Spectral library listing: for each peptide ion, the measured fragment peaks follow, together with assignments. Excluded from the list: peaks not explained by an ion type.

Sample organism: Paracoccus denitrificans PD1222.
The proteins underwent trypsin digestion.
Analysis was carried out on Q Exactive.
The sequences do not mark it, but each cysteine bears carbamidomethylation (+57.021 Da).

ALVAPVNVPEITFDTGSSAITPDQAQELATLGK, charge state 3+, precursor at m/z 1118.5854
peak 284.1971 / 500 (b3)
peak 311.1713 / 109 (internal PVN)
peak 317.2190 / 145 (y3)
peak 355.2350 / 249 (b4)
peak 410.2418 / 250 (internal PVNV)
peak 418.2670 / 194 (y4)
peak 489.3014 / 113 (y5)
peak 602.3882 / 60 (y6)
peak 635.8318 / 224 (y12++)
peak 665.4029 / 151 (b7)
peak 686.3604 / 116 (y13++)
peak 703.3288 / 130 (internal PEITFD)
peak 731.4250 / 104 (y7)
peak 747.4373 / 133 (b8-NH3)
peak 764.4668 / 623 (b8)
peak 930.5312 / 51 (y9)
peak 1058.5913 / 48 (y10)
peak 1103.6472 / 55 (b11)
peak 1270.6665 / 999 (y12)
peak 1371.7196 / 593 (y13)
peak 1484.7969 / 203 (y14)
peak 1555.8242 / 50 (y15)
Confidence: 0.99

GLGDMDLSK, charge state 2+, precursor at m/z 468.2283
peak 84.0816 / 78 (K-NH3 immonium)
peak 86.0972 / 794 (L/I immonium)
peak 104.0537 / 40 (M immonium)
peak 129.1027 / 76 (y1-H2O)
peak 130.0865 / 49 (y1-NH3)
peak 143.1182 / 999 (a2)
peak 147.1129 / 93 (y1)
peak 171.1130 / 215 (b2)
peak 216.1351 / 19 (y2-H2O)
peak 228.1368 / 39 (b3)
peak 234.1451 / 122 (y2)
peak 247.0752 / 28 (internal DM)
peak 347.2302 / 69 (y3)
peak 419.1241 / 57 (internal GDMD)
peak 462.2568 / 33 (y4)
peak 593.2966 / 64 (y5)
peak 708.3277 / 27 (y6)
peak 765.3457 / 247 (y7)
Confidence: 0.99

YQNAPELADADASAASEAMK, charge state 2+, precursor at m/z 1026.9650
peak 147.1132 / 40 (y1)
peak 227.1032 / 145 (internal PE)
peak 264.1337 / 34 (a2)
peak 275.1030 / 147 (b2-NH3)
peak 292.1294 / 800 (b2)
peak 314.1465 / 76 (internal QNA)
peak 340.1880 / 77 (internal PEL)
peak 349.1912 / 47 (y3)
peak 389.1477 / 51 (b3-NH3)
peak 406.1717 / 441 (b3)
peak 449.2154 / 52 (a4)
peak 460.1817 / 63 (b4-NH3)
peak 477.2099 / 241 (b4)
peak 526.2530 / 56 (internal PELAD)
peak 565.2670 / 68 (y5)
peak 636.3024 / 54 (y6)
peak 707.3426 / 66 (y7)
peak 788.8647 / 70 (y16++)
peak 794.3696 / 169 (y8)
peak 865.4074 / 154 (y9)
peak 980.4403 / 51 (y10)
peak 1051.4733 / 195 (y11)
peak 1166.5090 / 272 (y12)
peak 1237.5408 / 308 (y13)
peak 1350.6172 / 160 (y14)
peak 1558.7013 / 63 (y16-H2O)
peak 1576.7195 / 999 (y16)
Confidence: 0.99

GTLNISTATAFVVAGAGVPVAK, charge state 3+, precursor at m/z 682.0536
peak 143.1177 / 70 (internal VA-CO)
peak 147.1129 / 45 (y1)
peak 169.1333 / 72 (internal VP-CO)
peak 171.1134 / 89 (internal VA)
peak 197.1281 / 79 (internal VP)
peak 200.1394 / 67 (y2-H2O)
peak 218.1504 / 194 (y2)
peak 228.1347 / 158 (internal LN)
peak 254.1504 / 122 (b3-H2O)
peak 268.1660 / 123 (internal PVA)
peak 285.1563 / 46 (internal GAGV)
peak 368.1931 / 47 (b4-H2O)
peak 369.1789 / 41 (b4-NH3)
peak 386.2024 / 79 (b4)
peak 396.2624 / 43 (y4-H2O)
peak 414.2716 / 999 (y4)
peak 481.2767 / 48 (b5-H2O)
peak 482.2627 / 92 (b5-NH3)
peak 499.2901 / 108 (b5)
peak 570.3627 / 234 (y6)
peak 641.4000 / 113 (y7)
peak 698.4207 / 650 (y8)
peak 769.4567 / 410 (y9)
peak 868.5287 / 195 (y10)
peak 912.4835 / 95 (b10-H2O)
peak 930.4904 / 91 (b10)
peak 967.5992 / 43 (y11)
peak 1077.5607 / 98 (b11)
peak 1176.6310 / 63 (b12)
Confidence: 0.99